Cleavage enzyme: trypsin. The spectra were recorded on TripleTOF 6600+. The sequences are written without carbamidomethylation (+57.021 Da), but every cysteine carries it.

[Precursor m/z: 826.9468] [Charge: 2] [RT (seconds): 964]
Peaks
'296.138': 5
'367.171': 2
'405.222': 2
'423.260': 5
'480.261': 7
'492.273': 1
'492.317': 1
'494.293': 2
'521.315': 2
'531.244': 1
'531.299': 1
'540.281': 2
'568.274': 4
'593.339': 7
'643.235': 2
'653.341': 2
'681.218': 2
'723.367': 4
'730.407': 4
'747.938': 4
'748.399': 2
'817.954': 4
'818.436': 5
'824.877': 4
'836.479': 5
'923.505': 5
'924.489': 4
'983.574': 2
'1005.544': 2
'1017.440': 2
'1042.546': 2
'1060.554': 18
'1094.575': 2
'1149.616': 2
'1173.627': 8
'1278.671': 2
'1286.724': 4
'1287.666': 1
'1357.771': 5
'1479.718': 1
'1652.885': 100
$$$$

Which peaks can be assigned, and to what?
723.367 y6+ | 836.479 y7+ | 923.505 y8+ | 1060.554 y9+ | 1173.627 y10+ | 1286.724 y11+ | 1357.771 y12+ | 296.138 b3+ | 367.171 b4+ | 480.261 b5+ | 593.339 b6+ | 730.407 b7+ | 1278.671 b12+ | 1042.546 y9-H2O+ | 817.954 precursor-H2O++ | 818.436 precursor-NH3++

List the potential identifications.
TGHALLHSLYGQSLR (99%)

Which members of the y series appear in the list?
y6, y7, y8, y9, y10, y11 and y12.

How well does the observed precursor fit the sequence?
Taking 826.9470 as the calculated m/z, the error equals -0.2 ppm.